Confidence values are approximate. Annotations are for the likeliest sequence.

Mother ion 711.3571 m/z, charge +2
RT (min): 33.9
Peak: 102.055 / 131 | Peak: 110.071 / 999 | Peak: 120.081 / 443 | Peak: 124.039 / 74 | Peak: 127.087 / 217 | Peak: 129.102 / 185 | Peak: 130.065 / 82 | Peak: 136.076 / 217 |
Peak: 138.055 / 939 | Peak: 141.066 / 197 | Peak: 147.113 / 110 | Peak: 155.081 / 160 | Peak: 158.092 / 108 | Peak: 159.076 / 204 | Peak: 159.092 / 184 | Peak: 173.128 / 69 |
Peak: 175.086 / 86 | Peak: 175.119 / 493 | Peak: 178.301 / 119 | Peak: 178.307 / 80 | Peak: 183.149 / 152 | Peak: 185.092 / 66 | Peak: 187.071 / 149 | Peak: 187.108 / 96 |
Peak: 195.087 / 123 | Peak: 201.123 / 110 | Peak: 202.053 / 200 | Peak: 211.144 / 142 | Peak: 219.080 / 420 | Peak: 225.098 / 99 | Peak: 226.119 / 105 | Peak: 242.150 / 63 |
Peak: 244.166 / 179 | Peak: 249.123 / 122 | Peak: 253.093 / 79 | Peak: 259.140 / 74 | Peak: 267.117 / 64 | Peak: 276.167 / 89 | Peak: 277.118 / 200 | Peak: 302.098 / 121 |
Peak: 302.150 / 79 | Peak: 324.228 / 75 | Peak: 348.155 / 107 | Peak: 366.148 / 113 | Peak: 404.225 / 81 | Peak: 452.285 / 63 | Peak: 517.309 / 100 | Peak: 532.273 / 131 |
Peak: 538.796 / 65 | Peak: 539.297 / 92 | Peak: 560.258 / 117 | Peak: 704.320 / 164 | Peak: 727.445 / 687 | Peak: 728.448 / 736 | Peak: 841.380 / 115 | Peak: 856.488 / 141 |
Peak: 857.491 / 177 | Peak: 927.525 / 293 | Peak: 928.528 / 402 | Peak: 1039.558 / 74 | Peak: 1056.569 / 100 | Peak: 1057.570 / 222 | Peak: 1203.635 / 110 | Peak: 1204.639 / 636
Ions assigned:
175.119 y1
276.167 y2
404.225 y3
517.309 y4
727.445 y6
856.488 y7
927.525 y8
1056.569 y9
1203.635 y10
219.080 b2
366.148 b3
158.092 y1-NH3
259.140 y2-NH3
155.081 b2-CH4SO
302.150 b3-CH4SO
324.228 int(PIL)
348.155 int(FEA)
452.285 int(PILQ)
102.055 immonium E
120.081 immonium F
Putative IDs:
* AM(ox)FEAEPILQTR, confident, 99%
Molecular formula: C62H100N16O20S; Calculated mass: 1420.7021 Da; Precursor error: -1.7 ppm; Intensity explained: 31%; Backbone bonds with an ion: 9 of 11; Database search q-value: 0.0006; Taxon: Scylla paramamosain; Observed mass: 1420.700 Da; Order not fixed by the main ion series: A1-M2, P7-I8

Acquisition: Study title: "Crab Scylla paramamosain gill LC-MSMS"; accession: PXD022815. Sample from Scylla paramamosain. The protease here was trypsin. Recorded with HCD fragmentation (instrument: Orbitrap Fusion Lumos).